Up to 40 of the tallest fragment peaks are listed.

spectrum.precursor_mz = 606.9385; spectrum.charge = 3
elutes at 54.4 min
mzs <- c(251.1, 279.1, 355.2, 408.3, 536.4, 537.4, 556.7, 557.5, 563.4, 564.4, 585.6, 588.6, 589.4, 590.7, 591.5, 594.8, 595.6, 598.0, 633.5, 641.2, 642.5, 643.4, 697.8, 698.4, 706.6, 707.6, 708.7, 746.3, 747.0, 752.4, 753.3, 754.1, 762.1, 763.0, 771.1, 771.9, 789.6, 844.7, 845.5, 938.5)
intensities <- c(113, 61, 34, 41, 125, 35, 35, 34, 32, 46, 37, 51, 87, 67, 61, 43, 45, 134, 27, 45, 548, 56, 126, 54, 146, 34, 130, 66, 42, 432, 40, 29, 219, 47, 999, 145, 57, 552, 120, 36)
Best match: MFEQPDGGDAFDKFSK, strong, 90%
PTMs: none | Chemical formula: C81H115N19O27S | Matched intensity: 63% | Backbone bonds with an ion: 5 of 15 | From protein: Peptidase, M16 family (CD630_26600, Q182Z3) | Location: 73-88 | Neutral mass: 1817.794 Da | Residues whose order the peaks leave open: P5-F11, D12-K16
Matched peaks:
771.1	y14(2+)
844.7	y15(2+)
642.5	y12(2+)
762.1	y14-H2O(2+)
706.6	y13(2+)
598.0	b11(2+)
697.8	y13-NH3(2+) or y13-H2O(2+)
536.4	y10(2+) or b4
251.1	a2
589.4	b11-H2O(2+)
279.1	b2
408.3	b3

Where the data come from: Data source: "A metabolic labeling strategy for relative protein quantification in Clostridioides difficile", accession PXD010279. The sample is from Clostridioides difficile 630. Experimental condition: strain: 630Δerm; material: cells; extract: cytosolic protein fraction; medium: brain heart infusion (BHI) complex medium; time: late exponential phase; internal standard: 15N-labelled cells grown on 15N-CDCM. Proteins were digested with trypsin. Instrument: LTQ Orbitrap Velos; fragmentation: CID. MS2 resolution: low (0.5 m/z tolerance).